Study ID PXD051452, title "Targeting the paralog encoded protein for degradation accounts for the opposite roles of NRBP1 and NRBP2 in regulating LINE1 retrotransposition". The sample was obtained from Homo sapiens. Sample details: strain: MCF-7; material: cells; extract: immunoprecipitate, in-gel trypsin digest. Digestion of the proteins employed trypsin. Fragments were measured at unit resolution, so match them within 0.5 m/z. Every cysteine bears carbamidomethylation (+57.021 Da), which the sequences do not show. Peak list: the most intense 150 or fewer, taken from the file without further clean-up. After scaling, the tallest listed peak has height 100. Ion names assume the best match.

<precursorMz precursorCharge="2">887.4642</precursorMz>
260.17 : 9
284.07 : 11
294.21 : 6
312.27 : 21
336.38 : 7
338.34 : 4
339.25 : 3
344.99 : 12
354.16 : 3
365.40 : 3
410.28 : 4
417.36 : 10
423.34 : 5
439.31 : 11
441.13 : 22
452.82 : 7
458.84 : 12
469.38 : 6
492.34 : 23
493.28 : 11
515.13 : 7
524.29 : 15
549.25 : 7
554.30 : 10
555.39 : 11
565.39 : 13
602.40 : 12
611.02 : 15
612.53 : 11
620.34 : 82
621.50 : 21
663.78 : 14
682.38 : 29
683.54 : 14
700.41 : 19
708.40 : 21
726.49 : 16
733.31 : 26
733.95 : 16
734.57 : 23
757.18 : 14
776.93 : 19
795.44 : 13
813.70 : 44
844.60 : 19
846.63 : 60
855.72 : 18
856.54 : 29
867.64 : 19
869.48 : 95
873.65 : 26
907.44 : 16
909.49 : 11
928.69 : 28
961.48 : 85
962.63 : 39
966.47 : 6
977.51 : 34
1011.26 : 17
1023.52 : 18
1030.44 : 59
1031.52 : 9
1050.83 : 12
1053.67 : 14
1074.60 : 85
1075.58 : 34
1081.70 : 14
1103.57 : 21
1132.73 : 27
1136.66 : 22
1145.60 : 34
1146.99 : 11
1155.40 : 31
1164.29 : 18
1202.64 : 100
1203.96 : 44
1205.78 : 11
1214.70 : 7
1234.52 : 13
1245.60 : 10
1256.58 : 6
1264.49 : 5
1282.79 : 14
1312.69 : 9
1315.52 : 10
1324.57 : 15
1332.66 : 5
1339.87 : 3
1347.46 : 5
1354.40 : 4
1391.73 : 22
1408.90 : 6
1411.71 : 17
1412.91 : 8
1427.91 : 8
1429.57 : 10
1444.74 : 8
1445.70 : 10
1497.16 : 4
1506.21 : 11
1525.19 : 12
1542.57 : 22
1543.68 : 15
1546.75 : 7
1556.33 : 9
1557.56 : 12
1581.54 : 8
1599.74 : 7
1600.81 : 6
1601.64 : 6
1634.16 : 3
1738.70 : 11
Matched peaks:
m/z 492.34: y4
m/z 620.34: y5 +Q
m/z 733.31: y6 +L
m/z 846.63: y7 +I
m/z 961.48: y8 +D
m/z 1074.60: y9 +L
m/z 1145.60: y10 +A
m/z 1202.64: y11 +G
m/z 1315.52: y12 +L
m/z 1444.74: y13 +E
m/z 700.41: b6
m/z 813.70: b7 +L
m/z 1282.79: b11
m/z 1429.57: b12 +M(+15.99)
m/z 1599.74: b14 +LG
m/z 1427.91: y13-NH3
m/z 312.27: b2-H2O
m/z 441.13: b3-H2O
m/z 554.30: b4-H2O
m/z 682.38: b6-H2O
m/z 795.44: b7-H2O
m/z 1023.52: b9-H2O
m/z 1136.66: b10-H2O
m/z 1264.49: b11-H2O
m/z 1411.71: b12-H2O
m/z 621.50: y5 M+1
m/z 683.54: b6-H2O M+1
m/z 962.63: y8 M+1
m/z 1075.58: y9 M+1
m/z 1600.81: b14 M+1
Best match: (+42.01)-WTELGALDILQM(+15.99)LGR [probable, 85%] / none of these [outside chance, 15%]
Modified residues: acetylation on the N-terminus and oxidation on M12
Calculated monoisotopic mass: 1772.9131 Da
Mass error: +0.4 ppm
Intensity explained: 43%
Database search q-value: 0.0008
Source protein: U5 small nuclear ribonucleoprotein 200 kDa helicase (SNRNP200, O75643)
Position in protein: 841-855
Protein's organism: Homo sapiens
Residues the ladder does not order: W1-T2, L13-G14